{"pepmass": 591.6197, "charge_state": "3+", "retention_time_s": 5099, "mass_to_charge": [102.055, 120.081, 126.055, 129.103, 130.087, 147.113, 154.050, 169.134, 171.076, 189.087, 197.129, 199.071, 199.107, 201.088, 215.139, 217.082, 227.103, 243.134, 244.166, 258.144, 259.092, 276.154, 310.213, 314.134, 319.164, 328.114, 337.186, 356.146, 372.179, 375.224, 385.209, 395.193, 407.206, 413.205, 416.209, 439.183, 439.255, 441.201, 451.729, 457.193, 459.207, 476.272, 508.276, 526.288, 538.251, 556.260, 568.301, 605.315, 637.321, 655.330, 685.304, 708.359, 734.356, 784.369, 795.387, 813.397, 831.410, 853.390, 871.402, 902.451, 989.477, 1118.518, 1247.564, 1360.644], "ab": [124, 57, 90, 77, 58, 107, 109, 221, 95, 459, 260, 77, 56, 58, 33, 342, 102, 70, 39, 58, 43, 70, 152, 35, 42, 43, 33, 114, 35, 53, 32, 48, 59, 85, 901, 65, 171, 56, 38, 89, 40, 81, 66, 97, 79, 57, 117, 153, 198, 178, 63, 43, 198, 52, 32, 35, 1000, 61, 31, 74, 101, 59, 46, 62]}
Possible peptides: {"SEPVLEESAPEETVEK": "high"}
PTMs: none | Formula: C75H121N17O32 | Monoisotopic mass: 1771.8364 Da | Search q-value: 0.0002 | Measured neutral mass: 1771.837 Da
Assigned peaks:
147.113	y1
276.154	y2
375.224	y3
476.272	y4
605.315	y5
734.356	y6
831.410	y7
416.209	y7^2
902.451	y8
451.729	y8^2
989.477	y9
1118.518	y10
1247.564	y11
1360.644	y12
217.082	b2
314.134	b3
413.205	b4
526.288	b5
655.330	b6
784.369	b7
871.402	b8
129.103	y1-18
130.087	y1-17
258.144	y2-18
813.397	y7-18
407.206	y7-18^2
199.071	b2-18
395.193	b4-18
508.276	b5-18
637.321	b6-18
853.390	b8-18
189.087	a2
385.209	a4
169.134	int. PV-28
197.129	int. PV
199.107	int. EP-28
215.139	int. LE-28
227.103	int. EP
243.134	int. LE
259.092	int. EE
310.213	int. PVL
356.146	int. PEE
372.179	int. LEE
439.255	int. EPVL
457.193	int. PEET
459.207	int. LEES
556.260	int. PEETV
568.301	int. PVLEE
685.304	int. PEETVE
102.055	imm. E

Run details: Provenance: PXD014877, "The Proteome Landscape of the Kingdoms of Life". Automated in-StageTip (PreOmics iST) lysis, reduction and alkylation at 95 °C, trypsin/LysC digestion; eukaryotic peptides fractionated into 8 high-pH reversed-phase fractions; nanoLC on uPAC micropillar columns, label-free DDA on Q Exactive HF-X. The sample: organism: Gallus gallus; fraction: high-pH fraction 7. Proteins were digested with trypsin. The fragments were produced by HCD.